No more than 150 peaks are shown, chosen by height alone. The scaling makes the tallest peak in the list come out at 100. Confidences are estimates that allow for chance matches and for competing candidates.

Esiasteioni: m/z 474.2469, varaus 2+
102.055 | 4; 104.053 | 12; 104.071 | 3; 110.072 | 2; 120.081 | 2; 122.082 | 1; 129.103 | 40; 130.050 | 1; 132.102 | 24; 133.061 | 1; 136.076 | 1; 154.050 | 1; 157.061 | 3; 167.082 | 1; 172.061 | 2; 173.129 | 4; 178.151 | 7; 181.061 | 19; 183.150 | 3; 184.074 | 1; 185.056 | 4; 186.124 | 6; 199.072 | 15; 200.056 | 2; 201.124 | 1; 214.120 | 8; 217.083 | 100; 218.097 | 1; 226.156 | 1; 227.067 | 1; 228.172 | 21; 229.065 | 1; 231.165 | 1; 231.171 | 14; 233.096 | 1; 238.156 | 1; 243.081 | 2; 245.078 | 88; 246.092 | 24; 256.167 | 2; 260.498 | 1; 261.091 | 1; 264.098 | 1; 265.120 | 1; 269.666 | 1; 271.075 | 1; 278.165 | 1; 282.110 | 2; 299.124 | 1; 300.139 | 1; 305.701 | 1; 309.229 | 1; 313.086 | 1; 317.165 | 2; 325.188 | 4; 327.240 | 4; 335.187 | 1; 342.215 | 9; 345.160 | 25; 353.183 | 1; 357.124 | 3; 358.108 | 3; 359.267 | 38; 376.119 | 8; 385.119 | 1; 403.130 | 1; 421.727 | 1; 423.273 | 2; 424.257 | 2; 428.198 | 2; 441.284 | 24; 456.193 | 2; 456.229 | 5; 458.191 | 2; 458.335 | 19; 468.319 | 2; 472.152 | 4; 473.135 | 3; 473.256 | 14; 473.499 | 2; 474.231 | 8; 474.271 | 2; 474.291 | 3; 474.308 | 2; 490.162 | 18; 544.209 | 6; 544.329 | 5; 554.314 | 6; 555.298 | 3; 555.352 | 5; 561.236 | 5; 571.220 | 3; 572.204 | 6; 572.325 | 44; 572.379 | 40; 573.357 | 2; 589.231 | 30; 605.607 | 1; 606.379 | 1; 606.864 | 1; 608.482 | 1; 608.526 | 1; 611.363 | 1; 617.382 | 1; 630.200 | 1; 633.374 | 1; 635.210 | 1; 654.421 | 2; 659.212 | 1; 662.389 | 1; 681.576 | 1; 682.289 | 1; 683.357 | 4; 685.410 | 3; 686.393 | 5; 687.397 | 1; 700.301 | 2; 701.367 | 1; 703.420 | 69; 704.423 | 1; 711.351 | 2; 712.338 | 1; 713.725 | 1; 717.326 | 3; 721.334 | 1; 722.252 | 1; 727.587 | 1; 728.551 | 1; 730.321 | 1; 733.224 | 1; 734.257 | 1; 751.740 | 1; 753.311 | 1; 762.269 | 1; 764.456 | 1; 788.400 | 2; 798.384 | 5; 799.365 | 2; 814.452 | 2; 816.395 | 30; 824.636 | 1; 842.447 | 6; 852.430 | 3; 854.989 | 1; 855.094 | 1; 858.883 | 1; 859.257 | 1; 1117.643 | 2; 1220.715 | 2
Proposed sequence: DEMNVKVL
Confidence in the match: 99%
Source protein: Myosin light polypeptide 6 (MYL6, P60660) | Measured neutral mass: 946.479 Da
Marked peaks: immonium E (102.055), immonium M (104.053), y1 (132.102), internal NV-CO (186.124), internal NV (214.120), a2 (217.083), internal MN-CO (218.097), b2-H2O (227.067), internal VK (228.172), y2 (231.171), internal EM-CO (233.096), internal EM-H2O (243.081), b2 (245.078), internal MN (246.092), internal EM (261.091), internal VKV (327.240), internal NVK (342.215), internal MNV (345.160), b3-H2O (358.108), y3 (359.267), b3 (376.119), internal NVKV (441.284), y4 (458.335), b4-H2O (472.152), internal MNVK (473.256), b4 (490.162), y5-NH3 (555.352), a5 (561.236), b5-H2O (571.220), b5-NH3 (572.204), y5 (572.379), b5 (589.231), y6-NH3 (686.393), y6-NH3 isotope (687.397), b6-NH3 (700.301), y6 (703.420), y6 isotope (704.423), b6 (717.326), a7 (788.400), b7-H2O (798.384), b7-NH3 (799.365), y7-H2O (814.452), b7 (816.395)

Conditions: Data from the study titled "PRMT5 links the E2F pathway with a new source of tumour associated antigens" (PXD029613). Taxon: Homo sapiens. Sample conditions: strain: HCT116; material: colon cancer cells. The peptides were measured without protease digestion. MS instrument: Orbitrap Fusion Lumos.